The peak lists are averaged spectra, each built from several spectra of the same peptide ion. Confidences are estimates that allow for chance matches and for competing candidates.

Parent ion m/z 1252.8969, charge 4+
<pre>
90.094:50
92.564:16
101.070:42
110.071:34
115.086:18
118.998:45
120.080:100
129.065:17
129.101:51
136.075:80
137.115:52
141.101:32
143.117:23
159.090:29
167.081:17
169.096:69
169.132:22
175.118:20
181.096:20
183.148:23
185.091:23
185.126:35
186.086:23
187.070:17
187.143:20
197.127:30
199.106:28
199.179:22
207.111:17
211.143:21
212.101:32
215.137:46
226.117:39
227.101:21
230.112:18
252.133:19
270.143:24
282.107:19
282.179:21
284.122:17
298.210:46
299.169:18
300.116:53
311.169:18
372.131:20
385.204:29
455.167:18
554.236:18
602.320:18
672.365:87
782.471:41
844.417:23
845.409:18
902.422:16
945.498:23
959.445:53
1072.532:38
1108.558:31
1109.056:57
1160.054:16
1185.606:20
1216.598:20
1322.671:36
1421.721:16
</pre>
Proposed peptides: {"IIAVASNIPSDIVPNC(cam)TVVDLSGQILCPGFIDQHVHLIGGGGEAGPTTR": "90%"}
Calculated mass: 5007.5587 Da
Intensity explained: 41%
Cleavages seen: 14 of 48
From protein: Isoaspartyl dipeptidase (iadA, P39377)
Organism: Escherichia coli
Labelled peaks:
101.070	immonium Q
110.071	immonium H
120.080	immonium F
175.118	y1
199.179	a2
226.117	int(AGP)
282.107	int(PSD-H2O)
298.210	b3
299.169	int(GQI)
300.116	int(PSD)
311.169	int(VPN)
372.131	int(PNC(cam))
602.320	y6
782.471	b8
845.409	y9
902.422	y10
959.445	y11
1072.532	y12
1108.558	y22++
1109.056	y22++ isotope
1160.054	y23++
1185.606	y13
1216.598	y24++
1322.671	y14
1421.721	y15

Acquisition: The sample is from Escherichia coli. MS2 fragmentation method: HCD.